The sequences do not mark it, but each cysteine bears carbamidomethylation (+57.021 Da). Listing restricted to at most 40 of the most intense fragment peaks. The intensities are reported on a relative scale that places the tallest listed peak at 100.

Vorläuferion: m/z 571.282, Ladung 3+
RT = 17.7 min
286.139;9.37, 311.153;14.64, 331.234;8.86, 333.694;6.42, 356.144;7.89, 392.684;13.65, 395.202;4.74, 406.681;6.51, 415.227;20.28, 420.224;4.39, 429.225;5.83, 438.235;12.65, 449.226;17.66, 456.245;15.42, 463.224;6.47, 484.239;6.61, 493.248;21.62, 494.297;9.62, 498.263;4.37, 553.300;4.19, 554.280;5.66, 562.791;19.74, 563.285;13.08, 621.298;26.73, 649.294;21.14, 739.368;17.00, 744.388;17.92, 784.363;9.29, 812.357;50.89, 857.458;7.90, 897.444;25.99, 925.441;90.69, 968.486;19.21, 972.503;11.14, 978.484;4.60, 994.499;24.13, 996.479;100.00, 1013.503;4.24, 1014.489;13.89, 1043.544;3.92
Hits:
1. AYPEEKPIYPEGYR (probable)
Elemental formula: C80H114N18O24
Theoretical neutral mass: 1710.8253 Da
Backbone bonds with an ion: 6 of 13
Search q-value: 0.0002
Precursor neutral mass: 1710.824 Da
Cleavage: one end was not made by the enzyme
Interpreted peaks: 311.15 y5++; 356.14 internal PEE; 392.68 y6++; 395.20 y3; 449.23 y7++; 484.24 internal PEEK; 493.25 y12+++; 621.30 y5; 739.37 y12++; 784.36 y6; 897.44 y7; 994.50 y8

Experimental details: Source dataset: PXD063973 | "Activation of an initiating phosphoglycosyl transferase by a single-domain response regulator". Material from Myxococcus xanthus DK 1622 was analysed. The sample: strain: DK1622 background; material: cells. Digestion enzyme: trypsin. Spectra were recorded on Orbitrap Exploris 480 using HCD fragmentation.